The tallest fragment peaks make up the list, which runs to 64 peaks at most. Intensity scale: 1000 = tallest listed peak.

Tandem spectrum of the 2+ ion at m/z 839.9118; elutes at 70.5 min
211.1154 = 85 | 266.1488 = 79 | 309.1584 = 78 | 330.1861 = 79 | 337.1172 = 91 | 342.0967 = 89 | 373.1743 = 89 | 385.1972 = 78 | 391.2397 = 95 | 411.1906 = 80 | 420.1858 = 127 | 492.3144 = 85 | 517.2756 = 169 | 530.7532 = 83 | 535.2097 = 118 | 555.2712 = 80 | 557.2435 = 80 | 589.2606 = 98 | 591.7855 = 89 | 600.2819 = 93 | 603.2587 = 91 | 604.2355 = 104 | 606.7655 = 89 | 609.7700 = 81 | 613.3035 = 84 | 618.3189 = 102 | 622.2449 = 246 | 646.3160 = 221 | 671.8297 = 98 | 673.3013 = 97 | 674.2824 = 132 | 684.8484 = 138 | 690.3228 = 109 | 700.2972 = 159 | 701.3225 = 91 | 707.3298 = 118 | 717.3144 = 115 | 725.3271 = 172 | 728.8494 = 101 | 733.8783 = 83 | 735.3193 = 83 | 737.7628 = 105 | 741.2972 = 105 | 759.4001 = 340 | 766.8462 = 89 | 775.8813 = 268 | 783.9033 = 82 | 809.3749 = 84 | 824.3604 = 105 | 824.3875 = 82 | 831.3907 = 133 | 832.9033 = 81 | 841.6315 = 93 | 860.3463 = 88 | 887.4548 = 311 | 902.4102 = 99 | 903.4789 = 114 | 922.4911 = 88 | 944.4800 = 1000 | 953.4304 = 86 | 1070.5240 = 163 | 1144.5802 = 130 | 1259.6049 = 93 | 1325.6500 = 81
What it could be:
1. AGYQDSIGQLENDLR | 99%
Bond coverage: 9 of 14
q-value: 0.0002
Protein match: Alpha-internexin (INA, Q16352)
Protein positions: 352-366
Species: Homo sapiens
Order not fixed by the main ion series: A1-G2, Y3-Q4, N12-R15
Matched peaks: b4+ 420.1858 | y4+ 517.2756 | b5+ 535.2097 | b6-H2O+ 604.2355 | b6+ 622.2449 | y5+ 646.3160 | a7+ 707.3298 | b7-H2O+ 717.3144 | b7+ 735.3193 | y6+ 759.4001 | y13++ 775.8813 | precursor-NH3++ 831.3907 | y7+ 887.4548 | b9-H2O+ 902.4102 | y8+ 944.4800 | y10+ 1144.5802 | y11+ 1259.6049

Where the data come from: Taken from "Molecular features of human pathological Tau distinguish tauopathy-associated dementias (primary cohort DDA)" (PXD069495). The sample under study is from Homo sapiens. Pathological Tau was isolated from post-mortem brains of people with different tauopathies (Alzheimer disease, familial AD, chronic traumatic encephalopathy, corticobasal degeneration, Pick's disease, progressive supranuclear palsy, dementia with Lewy bodies) and healthy controls to map disease-specific post-translational modifications. This subset holds data-dependent acquisition runs of sarkosyl-insoluble Tau fractions from Alzheimer disease and chronic traumatic encephalopathy cases. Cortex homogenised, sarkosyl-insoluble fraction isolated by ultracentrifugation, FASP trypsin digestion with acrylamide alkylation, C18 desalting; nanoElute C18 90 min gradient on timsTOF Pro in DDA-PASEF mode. Experimental condition: material: cerebral cortex; clinical group: Alzheimer disease; extract: sarkosyl-insoluble fraction. Digestion protease: trypsin. Instrument: timsTOF Pro.